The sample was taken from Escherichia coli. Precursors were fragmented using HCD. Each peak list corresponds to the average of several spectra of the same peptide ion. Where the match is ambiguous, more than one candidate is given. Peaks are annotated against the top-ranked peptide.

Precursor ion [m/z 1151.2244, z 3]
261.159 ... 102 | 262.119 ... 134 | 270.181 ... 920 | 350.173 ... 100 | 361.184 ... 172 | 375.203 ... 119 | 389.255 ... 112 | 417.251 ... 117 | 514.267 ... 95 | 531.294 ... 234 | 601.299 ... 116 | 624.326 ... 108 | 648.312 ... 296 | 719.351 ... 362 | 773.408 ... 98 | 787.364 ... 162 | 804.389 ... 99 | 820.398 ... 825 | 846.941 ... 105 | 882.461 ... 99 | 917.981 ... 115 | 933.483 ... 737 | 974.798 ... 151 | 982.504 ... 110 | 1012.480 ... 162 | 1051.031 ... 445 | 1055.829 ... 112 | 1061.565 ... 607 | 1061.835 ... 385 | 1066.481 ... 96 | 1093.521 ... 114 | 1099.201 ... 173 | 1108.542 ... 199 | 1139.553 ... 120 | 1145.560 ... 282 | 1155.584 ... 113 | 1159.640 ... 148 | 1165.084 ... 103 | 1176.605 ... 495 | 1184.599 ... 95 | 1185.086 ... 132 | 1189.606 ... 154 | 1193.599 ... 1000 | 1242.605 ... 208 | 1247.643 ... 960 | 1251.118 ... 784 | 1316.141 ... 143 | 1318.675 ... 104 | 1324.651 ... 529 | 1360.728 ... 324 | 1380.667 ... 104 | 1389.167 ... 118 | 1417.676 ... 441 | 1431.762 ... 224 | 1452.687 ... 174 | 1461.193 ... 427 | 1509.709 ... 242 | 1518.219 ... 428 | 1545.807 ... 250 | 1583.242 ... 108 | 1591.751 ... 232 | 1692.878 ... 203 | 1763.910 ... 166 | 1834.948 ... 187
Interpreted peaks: 261.159 = internal-LF | 262.119 = internal-FN | 270.181 = b3 | 361.184 = y3 | 375.203 = internal-LFN | 389.255 = a4 | 417.251 = b4 | 514.267 = b5-NH3 | 531.294 = b5 | 601.299 = b6-NH3 | 624.326 = y12(2+) | 648.312 = y6 | 719.351 = y7 | 773.408 = y15(2+) | 787.364 = b8-NH3 | 804.389 = b8 | 820.398 = y8 | 846.941 = y16(2+) | 882.461 = y17(2+) | 917.981 = y18(2+) | 933.483 = y9 | 982.504 = y19(2+) | 1051.031 = y20(2+) | 1066.481 = b10 | 1099.201 = y31(3+) | 1108.542 = y21(2+) | 1145.560 = precursor-NH3(3+) | 1165.084 = y22(2+) | 1176.605 = y11 | 1184.599 = y23-H2O(2+) | 1185.086 = y23-NH3(2+) | 1193.599 = y23(2+) | 1242.605 = y24-NH3(2+) | 1247.643 = y12 | 1251.118 = y24(2+) | 1316.141 = y25-NH3(2+) | 1324.651 = y25(2+) | 1360.728 = y13 | 1389.167 = y26(2+) | 1417.676 = y27(2+) | 1431.762 = y14 | 1452.687 = y28-NH3(2+) | 1461.193 = y28(2+) | 1509.709 = y29-NH3(2+) | 1518.219 = y29(2+) | 1545.807 = y15 | 1583.242 = y30-NH3(2+) | 1591.751 = y30(2+) | 1692.878 = y16 | 1763.910 = y17 | 1834.948 = y18
Candidates:
- GVLFNSGEFN(+0.98)GLDHEAAFNAIADKLTAMGVGER, probability 99%
Formula: C151H231N41O50S | Monoisotopic mass: 3450.6514 Da | Share of listed intensity explained: 86% | Bond coverage: 26 of 32 | Stretches of unproven order: G1-V2, D23-K24, M28-V30, G31-R33